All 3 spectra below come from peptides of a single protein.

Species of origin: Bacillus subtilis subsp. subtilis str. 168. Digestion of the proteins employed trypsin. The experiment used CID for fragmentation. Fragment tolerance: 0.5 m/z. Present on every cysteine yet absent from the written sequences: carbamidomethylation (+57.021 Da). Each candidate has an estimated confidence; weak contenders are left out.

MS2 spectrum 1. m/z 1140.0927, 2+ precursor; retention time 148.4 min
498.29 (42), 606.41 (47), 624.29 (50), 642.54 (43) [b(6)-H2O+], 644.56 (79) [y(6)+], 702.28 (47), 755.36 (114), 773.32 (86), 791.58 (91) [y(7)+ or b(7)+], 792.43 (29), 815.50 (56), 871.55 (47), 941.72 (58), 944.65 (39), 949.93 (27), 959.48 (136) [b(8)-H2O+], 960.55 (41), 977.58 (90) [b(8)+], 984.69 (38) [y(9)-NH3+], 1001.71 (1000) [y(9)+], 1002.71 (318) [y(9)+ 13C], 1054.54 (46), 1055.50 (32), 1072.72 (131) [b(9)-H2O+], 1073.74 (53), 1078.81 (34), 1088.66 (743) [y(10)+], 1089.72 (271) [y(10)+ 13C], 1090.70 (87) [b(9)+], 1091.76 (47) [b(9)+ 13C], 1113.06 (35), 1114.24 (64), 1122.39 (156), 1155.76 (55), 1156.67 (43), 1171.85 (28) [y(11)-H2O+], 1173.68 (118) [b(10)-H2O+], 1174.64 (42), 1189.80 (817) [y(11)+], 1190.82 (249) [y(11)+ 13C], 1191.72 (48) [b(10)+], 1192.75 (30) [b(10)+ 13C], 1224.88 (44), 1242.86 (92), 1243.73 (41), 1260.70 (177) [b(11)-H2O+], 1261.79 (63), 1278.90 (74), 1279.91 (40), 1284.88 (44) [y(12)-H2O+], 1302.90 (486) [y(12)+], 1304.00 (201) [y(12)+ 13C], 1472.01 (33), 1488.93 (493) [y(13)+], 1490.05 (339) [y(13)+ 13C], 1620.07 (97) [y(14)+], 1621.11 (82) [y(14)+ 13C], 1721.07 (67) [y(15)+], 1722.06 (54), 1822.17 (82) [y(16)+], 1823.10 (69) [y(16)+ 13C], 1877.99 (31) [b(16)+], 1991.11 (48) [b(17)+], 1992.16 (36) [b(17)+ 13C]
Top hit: EQSITTMWLTSPLFNQLAAK, high

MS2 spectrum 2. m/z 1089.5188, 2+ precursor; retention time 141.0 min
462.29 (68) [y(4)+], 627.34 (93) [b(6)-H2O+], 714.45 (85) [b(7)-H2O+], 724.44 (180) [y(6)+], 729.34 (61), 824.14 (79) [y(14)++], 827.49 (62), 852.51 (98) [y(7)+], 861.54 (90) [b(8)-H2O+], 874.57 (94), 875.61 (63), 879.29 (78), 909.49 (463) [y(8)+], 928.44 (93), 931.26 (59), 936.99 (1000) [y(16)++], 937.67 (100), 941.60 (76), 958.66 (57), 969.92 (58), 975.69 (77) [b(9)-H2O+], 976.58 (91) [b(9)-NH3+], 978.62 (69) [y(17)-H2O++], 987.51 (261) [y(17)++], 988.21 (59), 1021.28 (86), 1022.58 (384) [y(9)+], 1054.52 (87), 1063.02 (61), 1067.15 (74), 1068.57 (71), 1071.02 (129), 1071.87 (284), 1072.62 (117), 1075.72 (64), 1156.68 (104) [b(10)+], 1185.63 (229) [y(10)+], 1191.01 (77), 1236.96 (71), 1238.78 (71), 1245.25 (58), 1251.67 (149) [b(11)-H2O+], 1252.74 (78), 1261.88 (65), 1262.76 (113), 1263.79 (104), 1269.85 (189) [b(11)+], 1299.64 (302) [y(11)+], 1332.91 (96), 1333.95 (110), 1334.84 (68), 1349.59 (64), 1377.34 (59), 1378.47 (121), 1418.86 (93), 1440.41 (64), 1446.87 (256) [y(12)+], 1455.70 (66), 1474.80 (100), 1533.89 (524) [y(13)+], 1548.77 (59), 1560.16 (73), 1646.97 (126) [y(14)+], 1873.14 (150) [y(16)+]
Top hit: GFTPEISFNYLGQFDSEVK, high

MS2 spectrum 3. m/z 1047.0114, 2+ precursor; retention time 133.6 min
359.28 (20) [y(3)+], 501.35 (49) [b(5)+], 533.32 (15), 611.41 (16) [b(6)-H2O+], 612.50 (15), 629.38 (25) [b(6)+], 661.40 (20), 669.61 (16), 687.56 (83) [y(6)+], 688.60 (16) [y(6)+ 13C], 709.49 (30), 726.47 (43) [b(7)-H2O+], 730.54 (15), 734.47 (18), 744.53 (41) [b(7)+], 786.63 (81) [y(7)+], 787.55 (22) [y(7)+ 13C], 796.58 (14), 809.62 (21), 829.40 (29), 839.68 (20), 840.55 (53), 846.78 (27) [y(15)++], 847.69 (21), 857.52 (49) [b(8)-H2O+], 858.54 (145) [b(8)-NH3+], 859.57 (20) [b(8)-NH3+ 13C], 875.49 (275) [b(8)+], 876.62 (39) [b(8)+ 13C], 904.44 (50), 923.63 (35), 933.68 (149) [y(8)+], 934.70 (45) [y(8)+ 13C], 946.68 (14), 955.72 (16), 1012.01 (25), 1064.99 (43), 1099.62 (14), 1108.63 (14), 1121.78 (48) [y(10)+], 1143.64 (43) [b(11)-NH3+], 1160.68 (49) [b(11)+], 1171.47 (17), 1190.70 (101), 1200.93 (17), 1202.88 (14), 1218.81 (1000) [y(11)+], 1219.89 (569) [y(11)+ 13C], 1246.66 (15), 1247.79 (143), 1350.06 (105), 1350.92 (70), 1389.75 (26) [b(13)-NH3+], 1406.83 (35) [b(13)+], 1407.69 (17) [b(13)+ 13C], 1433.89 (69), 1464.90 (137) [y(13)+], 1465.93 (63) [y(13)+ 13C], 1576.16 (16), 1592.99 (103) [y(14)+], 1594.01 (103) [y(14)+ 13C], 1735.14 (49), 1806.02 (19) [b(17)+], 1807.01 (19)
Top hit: TNADVQDMPGMFVNTLALR, high

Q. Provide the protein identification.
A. Surfactin synthase subunit 2 (srfAB, Q04747).